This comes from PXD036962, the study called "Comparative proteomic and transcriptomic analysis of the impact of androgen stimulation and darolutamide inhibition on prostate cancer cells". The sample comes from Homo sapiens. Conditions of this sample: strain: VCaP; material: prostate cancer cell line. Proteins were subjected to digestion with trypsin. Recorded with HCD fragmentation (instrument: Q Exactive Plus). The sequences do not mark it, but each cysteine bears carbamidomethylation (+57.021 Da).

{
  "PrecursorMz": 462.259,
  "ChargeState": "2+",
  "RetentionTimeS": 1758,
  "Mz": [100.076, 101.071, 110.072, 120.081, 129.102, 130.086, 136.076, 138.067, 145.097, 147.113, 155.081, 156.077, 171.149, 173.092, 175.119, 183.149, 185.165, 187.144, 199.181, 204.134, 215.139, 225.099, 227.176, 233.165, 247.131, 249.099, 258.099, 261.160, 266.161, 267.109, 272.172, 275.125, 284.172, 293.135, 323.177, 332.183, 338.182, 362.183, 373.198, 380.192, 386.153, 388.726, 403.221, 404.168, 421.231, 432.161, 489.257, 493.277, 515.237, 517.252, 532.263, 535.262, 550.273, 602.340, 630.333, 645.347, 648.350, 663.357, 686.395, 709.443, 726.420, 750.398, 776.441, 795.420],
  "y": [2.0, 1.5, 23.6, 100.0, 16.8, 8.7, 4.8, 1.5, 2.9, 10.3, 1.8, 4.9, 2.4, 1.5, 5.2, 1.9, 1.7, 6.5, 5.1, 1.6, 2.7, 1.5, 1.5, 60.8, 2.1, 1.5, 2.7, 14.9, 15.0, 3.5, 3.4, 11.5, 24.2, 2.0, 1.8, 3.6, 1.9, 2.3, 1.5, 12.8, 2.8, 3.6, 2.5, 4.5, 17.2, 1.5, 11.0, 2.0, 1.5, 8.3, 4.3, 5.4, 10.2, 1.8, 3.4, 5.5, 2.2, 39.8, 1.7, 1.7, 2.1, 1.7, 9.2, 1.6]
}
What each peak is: {"147.113": "y1 +K", "284.172": "y2 +H", "421.231": "y3 +H", "550.273": "y4 +E", "663.357": "y5 +L", "332.183": "y5^2", "776.441": "y6 +L", "388.726": "y6^2", "261.160": "b2 +FL", "129.102": "y1-H2O", "130.086": "y1-NH3", "266.161": "y2-H2O", "403.221": "y3-H2O", "532.263": "y4-H2O", "645.347": "y5-H2O", "323.177": "y5-H2O^2", "233.165": "a2", "199.181": "int. LL-CO", "227.176": "int. LL", "247.131": "int. HH-CO", "249.099": "int. EH-H2O", "267.109": "int. EH", "275.125": "int. HH", "362.183": "int. LEH-H2O", "380.192": "int. LEH", "404.168": "int. EHH", "493.277": "int. LLEH", "517.252": "int. LEHH", "110.072": "Imm-H", "120.081": "Imm-F"}
Leading candidate: FLLEHHK
Reliability: 0.99
Calculated monoisotopic mass: 922.5025 Da; Explained intensity: 82%; Cleavages seen: 6 of 6; Protein's organism: Homo sapiens; Stretches of unproven order: none